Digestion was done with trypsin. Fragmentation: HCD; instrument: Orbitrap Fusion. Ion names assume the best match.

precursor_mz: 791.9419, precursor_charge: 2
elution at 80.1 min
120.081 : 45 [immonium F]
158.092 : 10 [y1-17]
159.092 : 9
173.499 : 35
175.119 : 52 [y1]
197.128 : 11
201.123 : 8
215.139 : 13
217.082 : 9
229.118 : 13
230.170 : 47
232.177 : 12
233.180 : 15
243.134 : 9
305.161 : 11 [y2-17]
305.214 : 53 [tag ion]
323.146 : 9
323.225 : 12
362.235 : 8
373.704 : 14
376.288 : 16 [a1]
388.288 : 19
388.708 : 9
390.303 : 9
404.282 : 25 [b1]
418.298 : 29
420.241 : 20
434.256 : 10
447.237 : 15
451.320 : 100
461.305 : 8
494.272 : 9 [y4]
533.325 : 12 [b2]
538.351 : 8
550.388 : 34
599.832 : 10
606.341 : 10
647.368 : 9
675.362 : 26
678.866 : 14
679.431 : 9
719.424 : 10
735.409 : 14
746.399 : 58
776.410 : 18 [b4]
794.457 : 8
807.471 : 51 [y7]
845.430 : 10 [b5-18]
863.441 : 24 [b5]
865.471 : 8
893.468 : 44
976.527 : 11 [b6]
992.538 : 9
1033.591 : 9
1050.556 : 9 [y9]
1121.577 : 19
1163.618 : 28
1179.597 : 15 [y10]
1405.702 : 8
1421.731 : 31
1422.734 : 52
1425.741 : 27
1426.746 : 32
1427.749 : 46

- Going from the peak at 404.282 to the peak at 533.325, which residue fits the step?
  For a gap of 129.043, the match is glutamate (E), with residue mass 129.043.

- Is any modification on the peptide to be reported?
  Yes, record a TMTpro tag on the N-terminus.

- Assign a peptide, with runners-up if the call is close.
  (tmtpro)-VEQDSLLTAFR (confident)

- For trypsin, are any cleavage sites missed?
  Count: 0.

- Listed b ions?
  b1, b2, b4, b5 and b6.

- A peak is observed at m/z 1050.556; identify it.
  The signal at m/z 1050.556 corresponds to y9, namely the last 9 residues (QDSLLTAFR), charge 1+.